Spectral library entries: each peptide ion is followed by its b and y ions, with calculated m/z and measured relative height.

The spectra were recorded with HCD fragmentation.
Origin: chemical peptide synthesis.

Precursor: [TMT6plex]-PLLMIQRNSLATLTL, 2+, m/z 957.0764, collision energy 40
132.102 8 y1
233.150 29 y2
440.307 78 b2
541.341 13 b7^2
553.391 66 b3
641.879 20 b9^2
684.432 100 b4
698.421 17 b10^2
733.939 28 b11^2
784.463 35 b12^2
797.516 51 b5
841.005 12 b13^2
925.574 25 b6
1229.721 13 y11
1473.846 16 y13

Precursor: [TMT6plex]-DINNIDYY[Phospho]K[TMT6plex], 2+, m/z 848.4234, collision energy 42
345.197 100 b1
376.276 28 y1
458.281 19 b2
572.324 26 b3
619.305 10 y2
686.367 34 b4
782.369 20 y3
799.451 10 b5
897.396 11 y4
914.478 24 b6
1010.480 2 y5
1077.541 4 b7
1124.523 1 y6

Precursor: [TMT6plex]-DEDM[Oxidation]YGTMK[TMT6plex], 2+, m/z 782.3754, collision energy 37
345.197 36 b1
376.276 39 y1
474.240 20 b2
507.316 27 y2
589.267 100 b3
608.364 12 y3
665.385 26 y4
736.302 5 b4
828.449 19 y5
899.365 2 b5
1057.435 1 b7
1090.511 2 y7
1188.475 3 b8
1219.554 1 y8

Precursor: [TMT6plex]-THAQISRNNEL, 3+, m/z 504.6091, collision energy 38
132.102 17 y1
234.642 79 b2^2
270.161 24 b3^2
331.218 36 b1
334.190 60 b4^2
390.732 5 b5^2
468.277 100 b2
512.298 4 b7^2
539.314 51 b3
569.320 9 b8^2
626.341 34 b9^2
645.331 5 y5
667.372 17 b4
690.863 13 b10^2
732.363 62 y6
780.457 3 b5
845.448 45 y7
973.506 18 y8
1044.543 5 y9

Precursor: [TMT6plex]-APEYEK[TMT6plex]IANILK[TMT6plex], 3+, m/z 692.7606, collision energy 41
301.207 100 b1
376.276 64 y1
398.260 3 b2
489.360 50 y2
527.303 20 b3
588.837 31 b6^2
602.444 18 y3
629.437 14 y7^2
645.379 15 b7^2
680.897 13 b8^2
690.366 8 b4
693.958 5 y8^2
716.487 26 y4
737.919 35 b9^2
775.490 13 y9^2
787.524 35 y5
794.461 11 b10^2
819.409 13 b5
840.011 3 y10^2
851.003 5 b11^2
888.537 41 y11^2
900.608 15 y6
1176.667 3 b6
1289.751 2 b7

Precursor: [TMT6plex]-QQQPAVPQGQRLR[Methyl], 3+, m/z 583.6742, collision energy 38
189.135 46 y1
302.219 3 y2
322.204 5 y5^2
358.229 29 b1
434.759 71 y7^2
484.293 8 y8^2
486.287 37 b2
568.338 35 y10^2
614.346 100 b3
632.368 9 y11^2
643.400 7 y5
696.397 23 y12^2
711.399 4 b4
724.402 21 b11^2
771.458 4 y6
780.944 7 b12^2
782.436 69 b5
868.511 62 y7
881.504 29 b6
967.580 3 y8
1135.669 5 y10

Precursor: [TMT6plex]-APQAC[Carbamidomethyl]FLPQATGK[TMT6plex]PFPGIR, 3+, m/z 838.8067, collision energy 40
175.119 39 y1
288.203 3 y2
301.207 100 b1
345.224 4 y3
398.260 7 b2
442.277 32 y4
522.332 2 y7^2
526.319 52 b3
550.843 5 y8^2
589.346 4 y5
597.356 63 b4
601.366 6 y9^2
636.885 6 y10^2
686.398 43 y6
700.914 4 y11^2
749.441 40 y12^2
757.386 73 b5
805.983 4 y13^2
879.517 2 y14^2
904.455 39 b6
915.011 2 b13^2
959.532 2 y15^2
995.051 1 y16^2
1017.539 17 b7
1043.656 3 y7
1100.678 11 y8
1107.606 2 y18^2
1201.725 10 y9
1242.650 1 b9
1272.763 13 y10
1400.821 6 y11
1497.874 50 y12
1610.958 5 y13
1758.026 2 y14
1918.057 1 y15
1989.094 1 y16

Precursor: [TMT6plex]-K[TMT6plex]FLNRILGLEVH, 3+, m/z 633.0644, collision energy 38
156.077 100 y1
255.145 11 y2
294.218 2 b1^2
367.752 1 b2^2
384.188 1 y3
424.294 1 b3^2
559.366 4 b5^2
587.428 2 b1
615.908 1 b6^2
672.450 3 b7^2
700.961 8 b8^2
757.503 10 b9^2
822.024 51 b10^2
871.558 7 b11^2

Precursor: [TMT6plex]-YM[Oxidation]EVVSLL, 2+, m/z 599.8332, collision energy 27
132.102 20 y1
245.186 52 y2
332.218 14 y3
393.234 3 b1
431.286 5 y4
540.269 5 b2
669.312 52 b3
768.380 100 b4
867.448 94 b5
954.480 100 b6
1067.564 18 b7

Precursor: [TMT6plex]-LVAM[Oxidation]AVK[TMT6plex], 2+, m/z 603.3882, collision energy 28
343.254 100 b1
376.276 60 y1
442.323 83 b2
475.344 21 y2
513.360 39 b3
546.381 23 y3
660.395 12 b4
693.417 18 y4
731.432 15 b5
764.454 47 y5
830.501 18 b6
863.522 40 y6

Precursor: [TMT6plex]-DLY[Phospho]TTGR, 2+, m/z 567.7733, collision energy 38
175.119 100 y1
232.140 53 y2
333.188 17 y3
345.197 88 b1
458.281 51 b2
677.265 17 y5
701.311 49 b3
790.349 71 y6
802.359 30 b4
903.406 19 b5
960.428 35 b6